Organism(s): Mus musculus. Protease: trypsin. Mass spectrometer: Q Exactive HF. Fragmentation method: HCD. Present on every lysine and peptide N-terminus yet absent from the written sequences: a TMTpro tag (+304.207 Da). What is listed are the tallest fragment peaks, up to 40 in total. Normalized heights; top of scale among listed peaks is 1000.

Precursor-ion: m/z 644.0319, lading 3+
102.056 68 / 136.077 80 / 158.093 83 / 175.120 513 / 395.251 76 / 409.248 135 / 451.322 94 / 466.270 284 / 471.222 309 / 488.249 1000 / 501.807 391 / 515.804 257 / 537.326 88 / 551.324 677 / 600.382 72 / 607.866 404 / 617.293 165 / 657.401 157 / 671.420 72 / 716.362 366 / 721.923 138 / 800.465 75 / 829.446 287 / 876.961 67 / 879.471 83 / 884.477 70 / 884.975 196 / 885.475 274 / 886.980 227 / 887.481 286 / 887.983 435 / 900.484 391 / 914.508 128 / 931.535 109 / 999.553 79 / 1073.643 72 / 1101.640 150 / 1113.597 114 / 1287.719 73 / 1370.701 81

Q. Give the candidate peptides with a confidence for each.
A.
1) RVGAENVAIVEPSER (99%)

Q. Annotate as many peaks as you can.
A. 175.12 y1 | 488.25 y4 | 617.29 y5 | 716.36 y6 | 829.45 y7 | 900.48 y8 | 999.55 y9 | 1113.60 y10 | 1370.70 y13 | 409.25 b5 2+ | 931.54 b6 | 466.27 b6 2+ | 515.80 b7 2+ | 1101.64 b8 | 551.32 b8 2+ | 607.87 b9 2+ | 657.40 b10 2+ | 721.92 b11 2+ | 158.09 y1-NH3 | 471.22 y4-NH3 | 600.38 b3-NH3 | 671.42 b4-NH3 | 800.47 b5-NH3 | 914.51 b6-NH3 | 1073.64 a8 | 102.06 immonium E

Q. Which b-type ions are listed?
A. b5, b6, b7, b8, b9, b10 and b11.

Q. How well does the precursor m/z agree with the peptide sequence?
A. Calc. m/z 644.0274, error +7.0 ppm.

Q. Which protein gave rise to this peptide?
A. Sulfide:quinone oxidoreductase, mitochondrial (Sqor, Q9R112), residues 65 to 79.

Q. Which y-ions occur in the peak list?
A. y1, y4, y5, y6, y7, y8, y9, y10 and y13.